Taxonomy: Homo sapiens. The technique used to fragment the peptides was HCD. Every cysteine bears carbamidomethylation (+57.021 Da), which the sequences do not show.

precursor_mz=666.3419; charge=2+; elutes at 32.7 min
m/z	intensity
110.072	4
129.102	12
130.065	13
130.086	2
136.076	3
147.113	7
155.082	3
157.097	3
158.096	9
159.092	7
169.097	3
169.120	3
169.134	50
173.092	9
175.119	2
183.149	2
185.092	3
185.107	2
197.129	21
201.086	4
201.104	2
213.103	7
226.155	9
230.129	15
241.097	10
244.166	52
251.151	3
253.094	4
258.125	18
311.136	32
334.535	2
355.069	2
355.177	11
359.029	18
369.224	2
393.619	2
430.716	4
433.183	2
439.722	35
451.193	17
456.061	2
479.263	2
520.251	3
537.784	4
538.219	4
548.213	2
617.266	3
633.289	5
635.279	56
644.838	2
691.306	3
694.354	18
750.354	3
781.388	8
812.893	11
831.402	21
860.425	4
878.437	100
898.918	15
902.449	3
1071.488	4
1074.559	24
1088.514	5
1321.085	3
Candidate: WAPVPSPTHDPK 99%
Formula: C62H90N16O17
Theoretical neutral mass: 1330.6670 Da
Protein match: Cadherin-related family member 5 (CDHR5, Q9HBB8)
Location: 726-737
Neutral mass: 1330.669 Da
Order taken from the database: W1-A2, P7-D10
Peak assignments: imm. H at 110.07, y1-H2O+ at 129.10, y1-NH3+ at 130.09, y1+ at 147.11, int. PS-CO at 157.10, imm. W at 159.09, int. AP at 169.10, int. PV-CO at 169.13, int. PS at 185.09, int. PV at 197.13, y2-H2O+ at 226.16, a2+ at 230.13, y2+ at 244.17, int. HD at 253.09, b2+ at 258.13, b3+ at 355.18, y8-H2O++ at 430.72, y8++ at 439.72, int. PTHD at 451.19, int. PSPTH at 520.25, y10++ at 537.78, int. PSPTHD at 635.28, y6+ at 694.35, y7+ at 781.39, y8-H2O+ at 860.43, y8+ at 878.44, y10+ at 1074.56, b10+ at 1088.51